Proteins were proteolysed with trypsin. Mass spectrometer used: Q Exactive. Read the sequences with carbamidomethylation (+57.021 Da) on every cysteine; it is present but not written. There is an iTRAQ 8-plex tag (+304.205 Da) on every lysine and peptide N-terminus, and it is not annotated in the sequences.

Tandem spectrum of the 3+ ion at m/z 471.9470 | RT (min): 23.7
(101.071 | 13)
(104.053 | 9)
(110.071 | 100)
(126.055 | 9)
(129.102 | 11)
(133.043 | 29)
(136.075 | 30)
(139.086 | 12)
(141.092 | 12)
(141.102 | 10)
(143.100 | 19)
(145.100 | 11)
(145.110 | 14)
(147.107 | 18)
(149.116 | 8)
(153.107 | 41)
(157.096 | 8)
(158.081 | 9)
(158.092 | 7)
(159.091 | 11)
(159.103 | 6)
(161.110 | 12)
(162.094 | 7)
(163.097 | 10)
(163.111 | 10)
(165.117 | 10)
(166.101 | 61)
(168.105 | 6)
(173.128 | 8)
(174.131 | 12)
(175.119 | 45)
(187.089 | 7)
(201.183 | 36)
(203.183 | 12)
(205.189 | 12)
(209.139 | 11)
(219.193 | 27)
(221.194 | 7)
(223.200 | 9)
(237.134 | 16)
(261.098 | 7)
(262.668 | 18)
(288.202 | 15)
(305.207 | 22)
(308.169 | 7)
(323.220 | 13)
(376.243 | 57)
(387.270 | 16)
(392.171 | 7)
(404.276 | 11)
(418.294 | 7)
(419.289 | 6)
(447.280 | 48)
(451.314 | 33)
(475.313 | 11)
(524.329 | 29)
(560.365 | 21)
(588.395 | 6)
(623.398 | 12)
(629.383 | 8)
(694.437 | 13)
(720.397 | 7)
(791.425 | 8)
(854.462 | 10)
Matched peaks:
  110.071 imm. H
  376.243 b1
  447.280 b2
  175.119 y1
  524.329 y4
  133.043 imm. C(cam)
  560.365 b3
  262.668 y4²⁺
  387.270 y3
  288.202 y2
  694.437 y6
  623.398 y5
  854.462 y7
  791.425 b5
  308.169 internal AVH
  720.397 b4
  158.092 y1-NH3
  419.289 a2
Plausible peptides:
1. AALCAVHVIR (0.99)
Modifications: only the fixed ones | Precursor mass error: -2.6 ppm | Explained intensity: 41% | Backbone bonds with an ion: 9 of 9 | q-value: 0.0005 | Stretches of unproven order: none